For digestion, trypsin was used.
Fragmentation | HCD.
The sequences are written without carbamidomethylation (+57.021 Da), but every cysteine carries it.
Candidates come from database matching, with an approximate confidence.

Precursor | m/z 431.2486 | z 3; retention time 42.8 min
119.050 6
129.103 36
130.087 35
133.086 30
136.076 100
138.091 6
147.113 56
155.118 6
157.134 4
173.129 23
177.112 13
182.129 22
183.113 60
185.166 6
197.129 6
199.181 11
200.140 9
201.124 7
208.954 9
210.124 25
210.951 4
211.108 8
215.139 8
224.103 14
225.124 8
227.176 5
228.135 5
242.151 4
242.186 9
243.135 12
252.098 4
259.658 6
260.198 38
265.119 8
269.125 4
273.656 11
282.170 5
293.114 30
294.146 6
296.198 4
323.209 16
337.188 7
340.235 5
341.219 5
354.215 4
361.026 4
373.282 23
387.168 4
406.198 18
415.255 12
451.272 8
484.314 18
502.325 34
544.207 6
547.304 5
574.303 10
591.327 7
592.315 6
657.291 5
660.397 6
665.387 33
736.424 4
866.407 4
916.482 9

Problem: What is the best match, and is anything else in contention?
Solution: QVIQSAYEIIK, probability 0.99

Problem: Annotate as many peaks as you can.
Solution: 129.10: y1-H2O, 130.09: y1-NH3, 136.08: immonium Y, 147.11: y1, 199.18: int. II-CO, 200.14: a2, 210.12: b2-H2O, 211.11: b2-NH3, 215.14: int. EI-CO, 225.12: int. EI-H2O, 227.18: int. II, 228.14: b2, 242.15: int. IQ, 242.19: y2-H2O, 243.14: int. EI, 260.20: y2, 265.12: int. YE-CO, 293.11: int. YE, 323.21: b3-H2O, 341.22: b3, 373.28: y3, 406.20: int. YEI, 451.27: b4-H2O, 484.31: y4-H2O, 502.33: y4, 665.39: y5, 736.42: y6